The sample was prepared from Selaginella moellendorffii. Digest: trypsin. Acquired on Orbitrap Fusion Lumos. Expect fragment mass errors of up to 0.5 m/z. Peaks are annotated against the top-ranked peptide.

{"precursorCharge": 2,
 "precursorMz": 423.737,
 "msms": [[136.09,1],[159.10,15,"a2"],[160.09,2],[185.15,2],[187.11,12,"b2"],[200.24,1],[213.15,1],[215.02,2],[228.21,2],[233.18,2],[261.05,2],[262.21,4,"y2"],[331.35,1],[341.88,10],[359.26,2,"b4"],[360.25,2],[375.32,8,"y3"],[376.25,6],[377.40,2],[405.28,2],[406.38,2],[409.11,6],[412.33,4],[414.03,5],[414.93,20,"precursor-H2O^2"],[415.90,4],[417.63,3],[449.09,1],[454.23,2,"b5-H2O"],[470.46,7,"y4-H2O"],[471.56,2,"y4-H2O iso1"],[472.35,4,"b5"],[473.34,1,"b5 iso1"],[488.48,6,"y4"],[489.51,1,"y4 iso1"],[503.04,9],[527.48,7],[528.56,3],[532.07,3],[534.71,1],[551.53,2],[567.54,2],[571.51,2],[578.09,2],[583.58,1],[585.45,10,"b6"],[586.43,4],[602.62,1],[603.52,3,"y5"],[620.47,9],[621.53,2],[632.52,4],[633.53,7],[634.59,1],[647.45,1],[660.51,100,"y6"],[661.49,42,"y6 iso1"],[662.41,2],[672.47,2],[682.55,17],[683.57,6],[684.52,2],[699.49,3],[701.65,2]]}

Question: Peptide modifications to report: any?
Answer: The answer is no.

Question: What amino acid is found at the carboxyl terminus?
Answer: That is arginine (R).

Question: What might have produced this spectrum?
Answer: SVGDLLSR
Posterior probability: 0.99

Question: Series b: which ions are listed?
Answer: b2, b4, b5 and b6.

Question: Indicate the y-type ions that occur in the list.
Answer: y2, y3, y4, y5 and y6.